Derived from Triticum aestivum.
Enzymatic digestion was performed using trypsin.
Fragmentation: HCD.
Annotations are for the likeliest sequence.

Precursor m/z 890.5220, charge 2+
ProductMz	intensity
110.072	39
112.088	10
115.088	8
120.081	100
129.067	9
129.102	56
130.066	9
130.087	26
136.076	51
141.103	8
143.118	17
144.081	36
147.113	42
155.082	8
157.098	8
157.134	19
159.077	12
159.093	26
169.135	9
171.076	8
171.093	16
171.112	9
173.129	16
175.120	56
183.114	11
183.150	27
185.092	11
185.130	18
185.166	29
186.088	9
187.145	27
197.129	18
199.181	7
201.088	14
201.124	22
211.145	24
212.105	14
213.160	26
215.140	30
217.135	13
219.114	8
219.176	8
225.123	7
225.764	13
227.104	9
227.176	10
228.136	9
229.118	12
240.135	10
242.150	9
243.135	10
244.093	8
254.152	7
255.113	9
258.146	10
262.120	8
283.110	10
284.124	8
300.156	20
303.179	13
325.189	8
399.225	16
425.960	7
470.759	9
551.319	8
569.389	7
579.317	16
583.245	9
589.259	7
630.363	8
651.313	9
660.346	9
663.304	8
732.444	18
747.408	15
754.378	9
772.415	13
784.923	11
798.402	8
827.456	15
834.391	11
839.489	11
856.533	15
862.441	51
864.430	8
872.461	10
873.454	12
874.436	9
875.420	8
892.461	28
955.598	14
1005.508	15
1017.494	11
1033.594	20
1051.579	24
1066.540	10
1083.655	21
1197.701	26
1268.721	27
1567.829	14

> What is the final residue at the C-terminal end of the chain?
Arginine [R].

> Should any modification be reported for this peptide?
No.

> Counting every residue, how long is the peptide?
Peptide length = 17 residues.

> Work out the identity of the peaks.
y1 +R at 175.12, y5 at 630.36, y7 +LL at 856.53, y8 +V at 955.60, y10 +GA at 1083.66, y11 +N at 1197.70, b2 +LV at 213.16, b4 +AD at 399.23, a2 at 185.17, Imm-R-17 at 112.09

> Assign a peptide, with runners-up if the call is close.
  LVADLANGAVLLLENVR (near certain)

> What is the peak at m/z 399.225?
m/z 399.225 is assigned as b4, that is, the first 4 residues (LVAD), charge 1+.

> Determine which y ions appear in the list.
y1, y5, y7, y8, y10 and y11.